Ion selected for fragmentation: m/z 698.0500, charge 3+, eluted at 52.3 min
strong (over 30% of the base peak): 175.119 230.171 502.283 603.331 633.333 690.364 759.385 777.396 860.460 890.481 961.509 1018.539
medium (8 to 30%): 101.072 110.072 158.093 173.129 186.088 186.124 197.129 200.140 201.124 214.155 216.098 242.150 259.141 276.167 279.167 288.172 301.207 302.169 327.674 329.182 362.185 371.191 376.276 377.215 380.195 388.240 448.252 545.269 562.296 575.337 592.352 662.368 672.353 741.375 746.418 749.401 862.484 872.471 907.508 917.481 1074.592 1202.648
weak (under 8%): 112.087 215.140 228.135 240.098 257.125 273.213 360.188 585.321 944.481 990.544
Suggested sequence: (tmt)-ASNTSSLQITNIANATTR
Confidence in the match: very strong, 99%
Formula: C83[13C]4H151N26[15N]O32 | Mass error: +7.6 ppm | Intensity explained: 85% | Bonds covered: 17 of 17 | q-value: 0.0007 | Source protein: Hydroxyacyl-coenzyme A dehydrogenase, mitochondrial (Hadh, Q61425) | Taxon: Mus musculus | Measured neutral mass: 2091.128 Da | Cleavage: one end was not made by the enzyme | Stretches of unproven order: none
Ions assigned: imm(Q) = 101.072, imm(R-NH3) = 112.087, y1-NH3 = 158.093, int SL-CO = 173.129, y1 = 175.119, int AN = 186.088, int IT-H2O = 197.129, int NI-CO = 200.140, int SL = 201.124, int LQ-CO = 214.155, int IT = 215.140, int NT = 216.098, int NI = 228.135, whole tag = 230.171, int LQ = 242.150, int ANA = 257.125, y2-NH3 = 259.141, a1 = 273.213, y2 = 276.167, b1 = 301.207, int SLQ = 329.182, y3-NH3 = 360.188, y3 = 377.215, b2 = 388.240, y4 = 448.252, b3 = 502.283, y5-NH3 = 545.269, y5 = 562.296, a4 = 575.337, b4-H2O = 585.321, b4 = 603.331, y6 = 633.333, a5 = 662.368, b5-H2O = 672.353, b5 = 690.364, y7 = 746.418, a6 = 749.401, b6-H2O = 759.385, b6 = 777.396, y8 = 860.460, a7 = 862.484, b7-H2O = 872.471, b7 = 890.481, y9-NH3 = 944.481, y9 = 961.509, a8 = 990.544, b8 = 1018.539, y10 = 1074.592, y11 = 1202.648

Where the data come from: Derived from Mus musculus. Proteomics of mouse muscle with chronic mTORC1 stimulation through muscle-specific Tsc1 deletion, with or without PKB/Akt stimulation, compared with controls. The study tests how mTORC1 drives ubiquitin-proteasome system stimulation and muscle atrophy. Digestion protease: trypsin. Instrument | Q Exactive HF.